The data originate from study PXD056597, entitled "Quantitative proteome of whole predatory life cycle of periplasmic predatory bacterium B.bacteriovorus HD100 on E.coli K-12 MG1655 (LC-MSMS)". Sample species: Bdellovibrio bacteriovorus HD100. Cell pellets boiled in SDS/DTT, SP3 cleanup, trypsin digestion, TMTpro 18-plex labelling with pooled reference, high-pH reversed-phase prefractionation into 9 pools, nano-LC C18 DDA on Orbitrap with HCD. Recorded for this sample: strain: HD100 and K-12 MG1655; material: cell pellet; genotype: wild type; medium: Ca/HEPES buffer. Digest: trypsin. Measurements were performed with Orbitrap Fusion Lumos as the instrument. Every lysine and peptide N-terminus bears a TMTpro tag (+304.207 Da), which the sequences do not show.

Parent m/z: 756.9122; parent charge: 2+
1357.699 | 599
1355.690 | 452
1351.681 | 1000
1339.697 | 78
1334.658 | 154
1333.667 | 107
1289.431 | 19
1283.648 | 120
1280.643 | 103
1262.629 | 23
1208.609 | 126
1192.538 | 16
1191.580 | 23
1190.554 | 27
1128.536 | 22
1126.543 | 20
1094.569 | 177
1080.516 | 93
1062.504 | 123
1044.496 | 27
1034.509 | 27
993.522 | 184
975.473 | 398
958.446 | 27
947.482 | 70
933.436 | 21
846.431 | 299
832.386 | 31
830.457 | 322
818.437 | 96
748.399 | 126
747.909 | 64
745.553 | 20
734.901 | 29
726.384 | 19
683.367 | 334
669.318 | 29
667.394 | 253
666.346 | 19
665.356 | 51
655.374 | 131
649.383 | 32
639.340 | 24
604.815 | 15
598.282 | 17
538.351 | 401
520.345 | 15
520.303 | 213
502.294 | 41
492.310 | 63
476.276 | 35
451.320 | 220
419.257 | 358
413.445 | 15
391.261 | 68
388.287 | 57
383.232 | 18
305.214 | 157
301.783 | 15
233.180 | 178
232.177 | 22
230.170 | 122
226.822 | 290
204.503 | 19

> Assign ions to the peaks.
451.320 (y1 +K), 538.351 (y2 +S), 667.394 (y3 +E), 830.457 (y4 +Y), 993.522 (y5 +Y), 1094.569 (y6 +T), 419.257 (b1 +N), 520.303 (b2 +T), 683.367 (b3 +Y), 846.431 (b4 +Y), 975.473 (b5 +E), 1062.504 (b6 +S), 520.345 (y2-H2O), 649.383 (y3-H2O), 502.294 (b2-H2O), 665.356 (b3-H2O), 666.346 (b3-NH3), 958.446 (b5-NH3), 1044.496 (b6-H2O), 391.261 (a1), 492.310 (a2), 655.374 (a3), 818.437 (a4), 947.482 (a5), 1034.509 (a6), 747.909 (precursor-H2O^2), 748.399 (precursor-NH3^2), 305.214 (intact tag)

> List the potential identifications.
NTYYESK [99%]

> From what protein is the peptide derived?
PLD phosphodiesterase domain-containing protein (Bd3603, Q6MHE6), residues 357 to 363.

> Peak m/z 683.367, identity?
Ion b3 is the peak at m/z 683.367: the first 3 residues (NTY), charge 1+.

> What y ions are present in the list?
y1, y2, y3, y4, y5 and y6.

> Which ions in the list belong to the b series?
b1, b2, b3, b4, b5 and b6.